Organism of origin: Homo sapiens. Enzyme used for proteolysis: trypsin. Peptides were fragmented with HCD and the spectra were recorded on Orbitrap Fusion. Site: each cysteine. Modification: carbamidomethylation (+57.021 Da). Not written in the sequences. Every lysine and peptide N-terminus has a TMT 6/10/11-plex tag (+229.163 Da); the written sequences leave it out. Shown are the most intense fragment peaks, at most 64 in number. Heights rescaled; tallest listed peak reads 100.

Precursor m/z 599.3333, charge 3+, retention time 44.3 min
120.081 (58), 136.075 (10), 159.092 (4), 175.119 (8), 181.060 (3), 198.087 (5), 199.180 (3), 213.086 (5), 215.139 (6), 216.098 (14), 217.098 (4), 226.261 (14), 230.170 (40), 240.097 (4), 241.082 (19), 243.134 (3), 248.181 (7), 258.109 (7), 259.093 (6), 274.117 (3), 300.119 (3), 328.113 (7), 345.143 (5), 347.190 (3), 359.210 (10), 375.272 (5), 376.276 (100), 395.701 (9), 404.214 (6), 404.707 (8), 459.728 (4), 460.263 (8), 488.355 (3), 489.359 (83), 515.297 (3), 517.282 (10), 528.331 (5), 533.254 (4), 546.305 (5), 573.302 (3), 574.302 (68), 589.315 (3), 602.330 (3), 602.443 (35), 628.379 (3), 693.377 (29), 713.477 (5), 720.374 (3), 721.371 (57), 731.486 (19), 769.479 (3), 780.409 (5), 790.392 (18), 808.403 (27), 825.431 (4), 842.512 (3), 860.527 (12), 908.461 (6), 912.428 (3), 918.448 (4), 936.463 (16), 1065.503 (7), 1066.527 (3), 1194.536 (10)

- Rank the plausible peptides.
  ETGGFSQEELLK (confidence 99%)

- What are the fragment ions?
  y1 (376.28), y2 (489.36), y3 (602.44), y4 (731.49), y5 (860.53), b1 (359.21), b2 (460.26), b3 (517.28), b4 (574.30), b5 (721.37), b6 (808.40), b7 (936.46), b8 (1065.50), b9 (1194.54), y4-H2O (713.48), y5-H2O (842.51), b6-H2O (790.39), b7-H2O (918.45), a4 (546.31), a5 (693.38), a6 (780.41), a7 (908.46), internal SQ-H2O (198.09), internal EL-CO (215.14), internal SQ (216.10), internal QE-H2O (240.10), internal EE-H2O (241.08), internal EL (243.13), internal QE (258.11), internal EE (259.09), internal SQE (345.14), immonium F (120.08), tag ion (230.17)

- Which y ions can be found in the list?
  y1, y2, y3, y4 and y5.

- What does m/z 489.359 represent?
  m/z 489.359 is identified as y2, representing the last 2 residues (LK), charge 1+.

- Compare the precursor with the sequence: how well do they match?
  m/z calculated: 599.3329. Resulting error: +0.6 ppm.